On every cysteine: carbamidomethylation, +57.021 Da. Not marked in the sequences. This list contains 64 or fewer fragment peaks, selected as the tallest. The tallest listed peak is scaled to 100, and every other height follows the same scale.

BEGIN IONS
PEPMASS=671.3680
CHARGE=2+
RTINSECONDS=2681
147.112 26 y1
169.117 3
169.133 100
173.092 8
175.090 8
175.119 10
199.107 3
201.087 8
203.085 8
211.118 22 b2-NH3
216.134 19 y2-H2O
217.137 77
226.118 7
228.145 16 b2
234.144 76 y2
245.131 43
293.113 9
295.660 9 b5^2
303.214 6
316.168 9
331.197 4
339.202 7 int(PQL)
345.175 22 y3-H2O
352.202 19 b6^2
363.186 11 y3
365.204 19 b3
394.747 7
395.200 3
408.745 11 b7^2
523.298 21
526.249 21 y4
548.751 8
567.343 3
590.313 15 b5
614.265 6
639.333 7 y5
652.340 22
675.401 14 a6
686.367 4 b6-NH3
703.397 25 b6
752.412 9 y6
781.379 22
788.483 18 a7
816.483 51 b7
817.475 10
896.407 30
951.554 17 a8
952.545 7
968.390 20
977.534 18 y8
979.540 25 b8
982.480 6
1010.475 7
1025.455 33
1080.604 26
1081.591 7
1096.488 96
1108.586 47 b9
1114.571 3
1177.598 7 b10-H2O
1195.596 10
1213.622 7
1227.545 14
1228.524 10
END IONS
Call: ARHPQLLYESK
Probability: 0.99
PTMs: none
Error: +1.0 ppm
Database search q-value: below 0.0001
From protein: Casein kinase I isoform alpha (CSNK1A1, P48729)
Taxon: Homo sapiens
Neutral mass: 1340.721 Da

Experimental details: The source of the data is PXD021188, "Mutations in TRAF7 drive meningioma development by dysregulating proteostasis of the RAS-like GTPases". The biological material was derived from Homo sapiens. The study asks how loss of the E3 ubiquitin ligase TRAF7, mutated in meningioma, rewires the proteome of primary meningeal cells. These shotgun proteome runs likely compare TRAF7 knockdown (shTRAF7) with GFP control knockdown (shGFP), in triplicate. The protease used was trypsin. Instrument for these spectra: Q Exactive HF.